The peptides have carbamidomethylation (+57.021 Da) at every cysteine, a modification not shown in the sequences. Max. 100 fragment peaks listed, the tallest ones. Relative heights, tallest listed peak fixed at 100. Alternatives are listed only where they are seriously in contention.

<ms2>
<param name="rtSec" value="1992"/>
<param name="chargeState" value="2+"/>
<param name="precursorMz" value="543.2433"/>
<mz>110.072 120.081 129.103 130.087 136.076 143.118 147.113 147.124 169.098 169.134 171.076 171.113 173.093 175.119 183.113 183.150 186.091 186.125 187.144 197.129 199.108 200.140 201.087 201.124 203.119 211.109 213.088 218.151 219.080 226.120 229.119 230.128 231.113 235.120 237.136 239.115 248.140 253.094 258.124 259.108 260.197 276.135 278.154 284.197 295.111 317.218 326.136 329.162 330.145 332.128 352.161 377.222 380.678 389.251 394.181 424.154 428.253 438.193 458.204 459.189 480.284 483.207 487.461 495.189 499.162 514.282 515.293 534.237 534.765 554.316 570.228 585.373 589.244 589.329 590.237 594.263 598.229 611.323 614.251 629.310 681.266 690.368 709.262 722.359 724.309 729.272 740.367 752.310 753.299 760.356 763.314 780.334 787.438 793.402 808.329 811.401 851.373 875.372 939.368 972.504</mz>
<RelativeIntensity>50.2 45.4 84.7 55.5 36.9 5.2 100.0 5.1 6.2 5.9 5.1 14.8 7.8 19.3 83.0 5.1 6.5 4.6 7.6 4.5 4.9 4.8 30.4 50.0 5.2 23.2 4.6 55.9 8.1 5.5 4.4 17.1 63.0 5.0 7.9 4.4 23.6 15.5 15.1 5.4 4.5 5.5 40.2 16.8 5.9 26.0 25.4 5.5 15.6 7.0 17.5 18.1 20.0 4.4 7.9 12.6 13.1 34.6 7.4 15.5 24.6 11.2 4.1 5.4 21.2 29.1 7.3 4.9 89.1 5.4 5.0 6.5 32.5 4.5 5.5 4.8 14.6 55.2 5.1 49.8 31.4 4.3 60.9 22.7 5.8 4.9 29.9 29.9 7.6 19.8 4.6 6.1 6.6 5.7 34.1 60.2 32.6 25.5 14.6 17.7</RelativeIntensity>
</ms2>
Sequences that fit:
#1 (-17.03)-QVDMDHVMK	high, 99%
Modified residues: cyclisation to pyroglutamate on the N-terminus | Calculated monoisotopic mass: 1084.4682 Da | Precursor error: +3.6 ppm | Bond coverage: 7 of 8 | Protein: Phospholipase ABHD3 (ABHD3, Q8WU67) | Position in protein: 289-297 | Order not shown by the fragments: Q1-V2
Fragment ions:
* 147.113 = y1
* 278.154 = y2
* 377.222 = y3
* 514.282 = y4
* 629.310 = y5
* 760.356 = y6
* 380.678 = y6++
* 875.372 = y7
* 438.193 = y7++
* 211.109 = b2
* 326.136 = b3
* 709.262 = b6
* 808.329 = b7
* 939.368 = b8
* 129.103 = y1-H2O
* 130.087 = y1-NH3
* 183.113 = a2
* 681.266 = a6
* 780.334 = a7
* 534.237 = precursor-H2O++
* 352.161 = int DHV
* 499.162 = int DMDH
* 110.072 = imm H

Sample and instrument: In terms of species, the sample is from Homo sapiens. Proteolysis: trypsin. Fragmentation was done with HCD.